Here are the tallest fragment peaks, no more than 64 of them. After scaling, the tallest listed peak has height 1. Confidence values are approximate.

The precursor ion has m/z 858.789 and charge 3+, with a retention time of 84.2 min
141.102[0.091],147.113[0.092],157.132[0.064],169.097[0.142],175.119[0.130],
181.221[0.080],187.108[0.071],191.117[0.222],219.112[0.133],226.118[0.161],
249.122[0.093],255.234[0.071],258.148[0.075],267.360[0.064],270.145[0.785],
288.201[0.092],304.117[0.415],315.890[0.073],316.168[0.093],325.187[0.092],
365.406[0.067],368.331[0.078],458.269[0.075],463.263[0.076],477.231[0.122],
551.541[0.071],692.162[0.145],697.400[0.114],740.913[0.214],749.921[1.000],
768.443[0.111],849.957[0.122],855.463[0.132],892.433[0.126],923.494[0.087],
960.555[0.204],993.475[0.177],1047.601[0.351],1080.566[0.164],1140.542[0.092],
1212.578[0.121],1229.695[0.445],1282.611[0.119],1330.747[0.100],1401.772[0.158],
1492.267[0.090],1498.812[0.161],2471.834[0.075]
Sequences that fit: {"NRLEALASPQIVAAFTSQSIDQSK": "probable, 90%"}
Elemental formula: C111H184N32O38; Theoretical neutral mass: 2573.3449 Da; Cleavages seen: 10 of 23; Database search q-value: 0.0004; Measured neutral mass: 2573.345 Da
Interpreted peaks:
  147.113 y(1)
  477.231 y(4)
  892.433 y(8)
  993.475 y(9)
  1140.542 y(10)
  1282.611 y(12)
  697.400 b(6)
  768.443 b(7)
  855.463 b(8)
  1080.566 b(10)

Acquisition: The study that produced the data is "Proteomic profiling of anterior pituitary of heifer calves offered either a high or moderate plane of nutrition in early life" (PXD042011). The sample was obtained from Bos taurus. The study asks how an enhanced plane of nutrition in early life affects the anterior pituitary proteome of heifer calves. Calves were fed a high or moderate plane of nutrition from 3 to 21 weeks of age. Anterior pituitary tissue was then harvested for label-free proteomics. enzyme=trypsin. Instrument and fragmentation method: Q Exactive HF, HCD.